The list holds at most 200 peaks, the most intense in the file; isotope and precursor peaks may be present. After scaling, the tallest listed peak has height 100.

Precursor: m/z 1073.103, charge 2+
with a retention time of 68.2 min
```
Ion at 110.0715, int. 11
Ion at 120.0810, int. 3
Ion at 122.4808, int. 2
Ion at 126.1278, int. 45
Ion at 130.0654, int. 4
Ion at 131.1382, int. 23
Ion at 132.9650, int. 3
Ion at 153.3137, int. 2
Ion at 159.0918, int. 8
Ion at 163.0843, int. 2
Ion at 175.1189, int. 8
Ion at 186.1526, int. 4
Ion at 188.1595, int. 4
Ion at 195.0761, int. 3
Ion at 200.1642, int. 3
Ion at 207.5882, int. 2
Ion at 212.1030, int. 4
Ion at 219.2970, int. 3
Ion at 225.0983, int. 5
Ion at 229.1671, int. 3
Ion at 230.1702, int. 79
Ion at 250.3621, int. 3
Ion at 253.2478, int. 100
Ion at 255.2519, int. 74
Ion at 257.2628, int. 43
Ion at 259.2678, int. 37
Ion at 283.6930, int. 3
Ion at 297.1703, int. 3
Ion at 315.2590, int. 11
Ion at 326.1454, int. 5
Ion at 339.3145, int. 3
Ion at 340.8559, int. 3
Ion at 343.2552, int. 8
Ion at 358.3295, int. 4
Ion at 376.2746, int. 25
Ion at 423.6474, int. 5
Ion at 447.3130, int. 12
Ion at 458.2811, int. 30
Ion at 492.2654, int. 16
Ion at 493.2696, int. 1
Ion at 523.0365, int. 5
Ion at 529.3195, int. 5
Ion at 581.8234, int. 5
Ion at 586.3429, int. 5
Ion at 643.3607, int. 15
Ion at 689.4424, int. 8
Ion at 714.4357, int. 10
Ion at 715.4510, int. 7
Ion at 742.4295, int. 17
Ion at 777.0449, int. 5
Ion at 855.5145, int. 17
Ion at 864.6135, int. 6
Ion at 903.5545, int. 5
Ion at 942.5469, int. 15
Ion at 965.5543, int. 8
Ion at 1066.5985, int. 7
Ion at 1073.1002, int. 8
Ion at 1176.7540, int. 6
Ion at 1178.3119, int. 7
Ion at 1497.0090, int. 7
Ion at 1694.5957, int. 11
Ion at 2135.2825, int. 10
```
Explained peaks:
* 376.2746 = y1
* 447.3130 = y2
* 689.4424 = y4
* 965.5543 = y6
* 1066.5985 = y7
* 343.2552 = b1
* 458.2811 = b2
* 529.3195 = b3
* 586.3429 = b4
* 643.3607 = b5
* 742.4295 = b6
* 855.5145 = b7
* 942.5469 = b8
* 581.8234 = b10-H2O²⁺
* 315.2590 = a1
* 714.4357 = a6
* 1073.1002 = precursor²⁺
* 326.1454 = SHT internal
* 110.0715 = Imm-H
* 120.0810 = Imm-F
* 230.1702 = tag ion
* 126.1278 = reporter ion
* 131.1382 = reporter ion
Shortlist:
* [TMT6plex]-LDAGGVLSHTFELEAK[TMT6plex] (prob. 0.99)
Modifications: a TMT 6/10/11-plex tag on the N-terminus and a TMT 6/10/11-plex tag on K16 | Theoretical neutral mass: 2144.1883 Da | Share of listed intensity explained: 47% | Backbone bonds with an ion: 13 of 15 | Measured neutral mass: 2144.191 Da | Order not fixed by the main ion series: F11-E12, L13-E14

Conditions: Species: Lathyrus oleraceus subsp. oleraceus. The digesting enzyme was trypsin. Source instrument: Q Exactive.